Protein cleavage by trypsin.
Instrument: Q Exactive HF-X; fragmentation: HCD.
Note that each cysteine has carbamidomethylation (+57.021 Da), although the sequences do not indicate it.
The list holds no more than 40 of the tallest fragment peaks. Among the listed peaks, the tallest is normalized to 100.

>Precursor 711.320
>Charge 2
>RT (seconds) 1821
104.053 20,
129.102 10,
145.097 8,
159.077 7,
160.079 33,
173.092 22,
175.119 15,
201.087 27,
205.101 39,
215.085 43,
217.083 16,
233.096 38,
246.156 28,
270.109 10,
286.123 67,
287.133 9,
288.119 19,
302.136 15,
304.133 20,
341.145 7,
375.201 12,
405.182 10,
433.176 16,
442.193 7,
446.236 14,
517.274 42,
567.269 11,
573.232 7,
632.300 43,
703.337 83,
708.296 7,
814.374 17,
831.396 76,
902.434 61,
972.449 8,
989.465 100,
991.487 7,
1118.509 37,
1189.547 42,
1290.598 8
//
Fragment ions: imm M at 104.053; TA-28 internal at 145.097; SA internal at 159.077; TA internal at 173.092; y1 at 175.119; AE internal at 201.087; a2 at 205.101; b2-18 at 215.085; ES internal at 217.083; b2 at 233.096; y2 at 246.156; AES-18 internal at 270.109; b3-18 at 286.123; SAQ internal at 287.133; AES internal at 288.119; TAE internal at 302.136; b3 at 304.133; y3 at 375.201; a4 at 405.182; b4 at 433.176; y4 at 446.236; y5 at 517.274; b6-18 at 573.232; y6 at 632.300; y7 at 703.337; y8-17 at 814.374; y8 at 831.396; y9 at 902.434; y10 at 989.465; y11 at 1118.509; y12 at 1189.547; y13 at 1290.598
Putative peptide: MTAESAQADAAEAR
Posterior probability: 99%
Other contenders: none found
Modified residues: none
Elemental formula: C55H92N18O24S
Monoisotopic mass: 1420.6253 Da
Share of listed intensity explained: 92%
Bond coverage: 13 of 13
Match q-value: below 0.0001